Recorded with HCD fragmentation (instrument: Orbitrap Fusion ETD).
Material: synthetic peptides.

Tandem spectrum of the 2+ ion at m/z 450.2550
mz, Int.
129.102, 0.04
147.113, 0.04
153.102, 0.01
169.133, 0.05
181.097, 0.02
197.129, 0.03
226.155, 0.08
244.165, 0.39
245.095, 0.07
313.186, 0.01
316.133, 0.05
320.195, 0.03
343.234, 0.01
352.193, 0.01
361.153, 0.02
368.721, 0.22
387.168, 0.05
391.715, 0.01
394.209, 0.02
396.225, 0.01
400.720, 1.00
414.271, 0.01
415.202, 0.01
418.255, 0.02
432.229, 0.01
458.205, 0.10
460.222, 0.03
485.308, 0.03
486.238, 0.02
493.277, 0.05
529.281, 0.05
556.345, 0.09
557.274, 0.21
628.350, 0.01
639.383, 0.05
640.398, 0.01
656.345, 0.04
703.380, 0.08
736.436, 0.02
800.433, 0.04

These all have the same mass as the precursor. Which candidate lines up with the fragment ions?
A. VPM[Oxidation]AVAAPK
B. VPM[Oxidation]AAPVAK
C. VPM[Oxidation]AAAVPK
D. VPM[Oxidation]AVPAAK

Option C. Matches among the b and y ions: 11 for A, 11 for B, 15 for C and 9 for D.

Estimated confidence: almost certain
Fragment annotation: 400.720 = y8^2, 244.165 = y2, 368.721 = y8-CH4SO^2, 557.274 = b6, 458.205 = int(PM[Oxidation]AAA), 556.345 = y6, 703.380 = y7, 226.155 = y2-H2O, 245.095 = int(PM[Oxidation]), 493.277 = b6-CH4SO, 529.281 = a6, 639.383 = y7-CH4SO, 387.168 = int(PM[Oxidation]AA), 316.133 = int(PM[Oxidation]A), 169.133 = a2, 129.102 = y1-H2O, 656.345 = b7, 147.113 = y1, 800.433 = y8, 197.129 = b2, 320.195 = y7-CH4SO^2, 485.308 = y5, 361.153 = int(M[Oxidation]AAA), 736.436 = y8-CH4SO, 418.255 = prec-CH4SO^2, 486.238 = b5, 343.234 = y3, 628.350 = a7, 415.202 = b4, 352.193 = y7^2, 414.271 = y4, 313.186 = int(AAAV)